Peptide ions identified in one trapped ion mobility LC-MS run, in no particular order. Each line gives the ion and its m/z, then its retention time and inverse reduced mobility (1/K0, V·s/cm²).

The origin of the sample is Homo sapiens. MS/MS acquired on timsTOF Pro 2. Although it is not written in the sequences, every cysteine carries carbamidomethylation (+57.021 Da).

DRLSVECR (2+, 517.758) RT 15.5 min; 1/K0 = 0.827
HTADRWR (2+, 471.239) RT 0.3 min; 1/K0 = 0.787
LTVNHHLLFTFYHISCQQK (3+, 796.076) RT 45.8 min; 1/K0 = 0.993
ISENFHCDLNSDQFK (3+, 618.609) RT 36.4 min; 1/K0 = 0.803
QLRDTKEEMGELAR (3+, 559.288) RT 23.6 min; 1/K0 = 0.846
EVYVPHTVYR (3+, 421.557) RT 28.8 min; 1/K0 = 0.802
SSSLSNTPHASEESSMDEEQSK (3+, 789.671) RT 21.9 min; 1/K0 = 0.886
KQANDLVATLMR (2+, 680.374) RT 40.7 min; 1/K0 = 0.952
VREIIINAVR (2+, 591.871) RT 30.5 min; 1/K0 = 0.901
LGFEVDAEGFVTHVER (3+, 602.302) RT 54.5 min; 1/K0 = 0.880
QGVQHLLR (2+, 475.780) RT 17.5 min; 1/K0 = 0.810
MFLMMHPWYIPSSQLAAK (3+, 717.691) RT 63.6 min; 1/K0 = 0.870
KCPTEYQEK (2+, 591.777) RT 3.1 min; 1/K0 = 0.883
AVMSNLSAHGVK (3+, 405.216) RT 21.8 min; 1/K0 = 0.726
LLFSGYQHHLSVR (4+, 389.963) RT 35.1 min; 1/K0 = 0.735
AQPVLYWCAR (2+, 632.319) RT 42.9 min; 1/K0 = 0.902
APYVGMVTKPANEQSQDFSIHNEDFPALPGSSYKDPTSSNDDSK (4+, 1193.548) RT 51.5 min; 1/K0 = 1.146
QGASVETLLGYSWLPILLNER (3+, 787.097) RT 70.0 min; 1/K0 = 0.995
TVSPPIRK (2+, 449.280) RT 13.6 min; 1/K0 = 0.781
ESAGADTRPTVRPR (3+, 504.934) RT 13.1 min; 1/K0 = 0.794
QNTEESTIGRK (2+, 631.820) RT 9.9 min; 1/K0 = 0.909
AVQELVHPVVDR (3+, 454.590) RT 31.1 min; 1/K0 = 0.786
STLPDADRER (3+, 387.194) RT 15.0 min; 1/K0 = 0.729
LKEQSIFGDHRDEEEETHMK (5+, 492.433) RT 25.2 min; 1/K0 = 0.796
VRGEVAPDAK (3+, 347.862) RT 10.4 min; 1/K0 = 0.724
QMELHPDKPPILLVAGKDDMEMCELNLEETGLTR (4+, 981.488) RT 62.1 min; 1/K0 = 1.020
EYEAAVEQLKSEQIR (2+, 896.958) RT 37.4 min; 1/K0 = 1.134
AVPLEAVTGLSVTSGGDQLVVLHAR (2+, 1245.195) RT 61.5 min; 1/K0 = 1.417
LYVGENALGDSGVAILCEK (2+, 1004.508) RT 57.1 min; 1/K0 = 1.138
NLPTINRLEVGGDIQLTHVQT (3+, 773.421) RT 54.0 min; 1/K0 = 0.888
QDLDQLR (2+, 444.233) RT 23.3 min; 1/K0 = 0.793
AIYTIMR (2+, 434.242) RT 34.0 min; 1/K0 = 0.787